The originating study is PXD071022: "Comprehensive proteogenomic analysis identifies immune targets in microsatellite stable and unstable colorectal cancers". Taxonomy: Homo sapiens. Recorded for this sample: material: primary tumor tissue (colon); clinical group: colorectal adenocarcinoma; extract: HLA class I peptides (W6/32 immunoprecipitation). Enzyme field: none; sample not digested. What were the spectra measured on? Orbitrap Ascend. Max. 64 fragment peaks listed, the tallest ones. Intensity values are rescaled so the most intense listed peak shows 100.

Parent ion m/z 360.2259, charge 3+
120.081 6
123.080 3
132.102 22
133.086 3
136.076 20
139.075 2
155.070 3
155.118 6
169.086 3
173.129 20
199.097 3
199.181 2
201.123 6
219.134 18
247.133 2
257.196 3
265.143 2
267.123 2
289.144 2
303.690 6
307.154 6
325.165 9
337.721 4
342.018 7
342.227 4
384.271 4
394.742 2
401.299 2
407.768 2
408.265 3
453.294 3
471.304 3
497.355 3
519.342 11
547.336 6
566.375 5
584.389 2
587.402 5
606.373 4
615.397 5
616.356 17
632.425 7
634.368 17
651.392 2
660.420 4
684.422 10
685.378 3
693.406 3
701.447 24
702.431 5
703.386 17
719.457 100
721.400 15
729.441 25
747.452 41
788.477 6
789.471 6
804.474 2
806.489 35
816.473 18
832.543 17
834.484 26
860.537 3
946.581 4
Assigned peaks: 132.10 is y1; 136.08 is Imm-Y; 201.12 is y2-H2O; 219.13 is y2; 384.27 is b3; 519.34 is a4; 547.34 is b4; 606.37 is a5; 616.36 is b5-H2O; 634.37 is b5; 719.46 is a6; 729.44 is b6-H2O; 747.45 is b6; 832.54 is a7; 860.54 is b7
Assignment: RKVYSILSL
Posterior probability: 0.99
Mods: none
Monoisotopic mass: 1077.6546 Da
Precursor error: +1.1 ppm
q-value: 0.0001
Protein: Protein lifeguard 4 (TMBIM4, Q9HC24)
Location: 36-44
Observed mass: 1077.656 Da
Residues the ladder does not order: R1-V3